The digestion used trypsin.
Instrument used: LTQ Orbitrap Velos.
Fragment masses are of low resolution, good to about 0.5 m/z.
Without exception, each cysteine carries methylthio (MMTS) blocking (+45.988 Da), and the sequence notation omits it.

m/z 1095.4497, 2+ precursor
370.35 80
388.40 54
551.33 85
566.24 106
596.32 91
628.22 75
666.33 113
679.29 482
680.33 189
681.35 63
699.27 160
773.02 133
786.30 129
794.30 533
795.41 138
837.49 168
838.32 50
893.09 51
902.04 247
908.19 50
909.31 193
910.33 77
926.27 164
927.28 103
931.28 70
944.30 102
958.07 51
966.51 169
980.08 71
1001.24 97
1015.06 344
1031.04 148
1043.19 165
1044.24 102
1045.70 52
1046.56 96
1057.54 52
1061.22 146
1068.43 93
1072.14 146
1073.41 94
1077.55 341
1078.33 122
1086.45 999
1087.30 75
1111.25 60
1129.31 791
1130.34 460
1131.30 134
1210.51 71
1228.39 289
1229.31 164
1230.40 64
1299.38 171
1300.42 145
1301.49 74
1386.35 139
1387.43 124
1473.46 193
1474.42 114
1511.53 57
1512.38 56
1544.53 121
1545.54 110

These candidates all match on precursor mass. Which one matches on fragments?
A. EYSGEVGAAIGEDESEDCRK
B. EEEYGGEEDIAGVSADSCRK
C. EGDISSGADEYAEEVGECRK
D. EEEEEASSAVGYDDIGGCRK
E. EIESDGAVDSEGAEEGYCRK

EEEEEASSAVGYDDIGGCRK, choice D. The matched b and y ions number 3 for A, 7 for B, 6 for C, 19 for D and 3 for E.

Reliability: 0.99
Peak identities:
566.24: y5+
628.22: b5-H2O+
679.29: y6+
680.33: y6+ iso1
699.27: b6-H2O+
773.02: y15++
786.30: b7-H2O+
794.30: y7+
795.41: y7+ iso1
837.49: y16++
902.04: y17++
909.31: y8+
910.33: y8+ iso1
944.30: b9-H2O+
966.51: y18++
1031.04: y19++
1043.19: b10-H2O+
1044.24: b10-H2O+ iso1
1061.22: b10+
1072.14: y9+
1086.45: precursor-H2O++
1111.25: y10-H2O+
1129.31: y10+
1130.34: y10+ iso1
1210.51: y11-H2O+
1228.39: y11+
1229.31: y11+ iso1
1299.38: y12+
1300.42: y12+ iso1
1386.35: y13+
1387.43: y13+ iso1
1473.46: y14+
1474.42: y14+ iso1
1511.53: b14+
1512.38: b14+ iso1
1544.53: y15+
1545.54: y15+ iso1